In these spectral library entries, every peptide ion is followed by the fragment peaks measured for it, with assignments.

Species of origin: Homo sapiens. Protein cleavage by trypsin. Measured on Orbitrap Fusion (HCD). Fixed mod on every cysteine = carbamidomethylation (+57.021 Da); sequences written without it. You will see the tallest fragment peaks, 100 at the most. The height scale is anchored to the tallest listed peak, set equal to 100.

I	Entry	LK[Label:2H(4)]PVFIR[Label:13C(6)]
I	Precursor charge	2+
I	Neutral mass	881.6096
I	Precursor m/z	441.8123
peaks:
637.413|100 (y_5); 133.127|57; 181.139|17 (y_1);
540.360|9 (y_4); 319.210|8 (y_5++); 169.133|7 (int PV-CO);
132.121|6; 424.264|6 (y_3-NH3); 344.197|5 (int PVF);
197.129|5 (int PV); 636.411|4; 620.390|4 (y_5-NH3);
233.165|4 (int FI-CO); 246.211|4 (b_2); 357.245|4;
213.005|3; 211.008|3; 311.181|3;
261.158|2 (int FI); 423.197|2; 129.102|2;
143.081|2; 120.081|2 (imm F); 619.403|2;
294.224|2 (y_2); 277.197|2 (y_2-NH3); 161.092|1;
229.186|1 (b_2-NH3); 164.113|1 (y_1-NH3); 406.256|1;
201.190|1; 429.287|1; 423.270|1;
425.310|1 (b_4-NH3); 385.270|1 (y_6++)
$$$$
Estimated probability: 99%

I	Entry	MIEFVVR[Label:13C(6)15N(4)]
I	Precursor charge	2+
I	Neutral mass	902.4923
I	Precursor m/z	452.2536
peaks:
659.376|100 (y_5); 217.137|76 (a_2); 530.333|37 (y_4);
172.116|30; 772.459|28 (y_6); 185.127|17 (y_1);
641.366|12 (y_5-H2O); 435.219|9; 266.172|8;
383.263|8 (y_3); 245.132|7 (b_2); 658.379|7;
277.118|6 (int EF); 284.197|5 (y_2); 376.187|4 (int EFV);
210.025|3; 783.442|3; 365.241|3;
167.103|3; 120.081|3 (imm F); 200.140|3;
249.122|2 (int EF-CO); 241.998|2; 142.347|2;
782.448|2; 243.133|2 (int IE); 771.460|2;
358.175|2 (int EFV-H2O); 199.145|2 (int VV); 443.292|2;
142.361|2; 143.117|2; 215.139|2 (int IE-CO);
340.189|2; 644.339|2; 259.105|1;
314.850|1; 142.494|1; 136.075|1;
159.093|1; 142.334|1; 125.279|1;
140.297|1; 142.300|1; 151.552|1;
122.675|1; 137.116|1
$$$$
Estimated probability: 99%

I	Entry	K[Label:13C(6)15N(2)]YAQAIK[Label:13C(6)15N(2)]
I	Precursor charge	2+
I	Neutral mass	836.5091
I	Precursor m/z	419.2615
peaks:
137.116|100 (y_1-H2O); 701.407|75 (y_6); 538.344|56 (y_5);
155.127|53 (y_1); 271.140|45 (int AQA); 434.204|42 (int YAQA);
137.103|41; 363.166|38 (int YAQ); 136.076|29 (imm Y);
200.103|28; 339.248|26 (y_3); 552.291|22;
268.211|21 (y_2); 570.315|20 (b_5); 481.253|15;
254.160|12; 450.280|10 (y_4-NH3); 410.249|9;
384.223|9 (int AQAI); 542.318|8 (a_5); 467.307|8 (y_4);
235.107|8; 149.023|8; 313.186|8 (int QAI);
282.160|7; 356.231|7; 353.198|7;
571.310|7; 406.210|7; 161.132|6;
371.216|6 (b_3); 724.354|6; 499.274|6 (b_4);
547.290|6; 684.393|6; 207.114|5;
449.295|5 (y_4-H2O); 129.102|5; 417.178|5;
683.397|5 (b_6); 666.377|5; 255.160|4;
388.243|4; 389.182|4; 519.290|4;
236.145|4; 535.269|4; 250.200|4 (y_2-H2O);
712.396|4; 502.266|4; 524.296|4;
299.134|4; 655.402|4 (a_6); 183.076|3;
424.208|3; 700.401|3; 250.142|3 (b_4++);
254.114|3; 136.113|3; 459.281|3;
343.220|3 (a_3); 300.180|3 (b_2); 638.381|3;
525.288|3; 272.186|3 (a_2); 665.378|3;
130.086|3; 147.113|3; 445.191|3;
667.353|3; 442.255|2; 157.134|2;
182.093|2; 656.393|2; 431.229|2;
185.127|2; 534.273|2; 370.219|2;
453.261|2; 290.188|2; 507.295|2;
173.431|2; 537.341|2; 348.192|2;
154.124|2; 339.204|2; 223.110|2;
555.332|2; 295.177|2; 349.191|2;
201.126|2; 227.132|2; 278.194|2;
454.257|2; 756.299|2; 141.438|2;
530.266|1; 252.134|1; 637.388|1;
172.107|1
$$$$
Estimated probability: 99%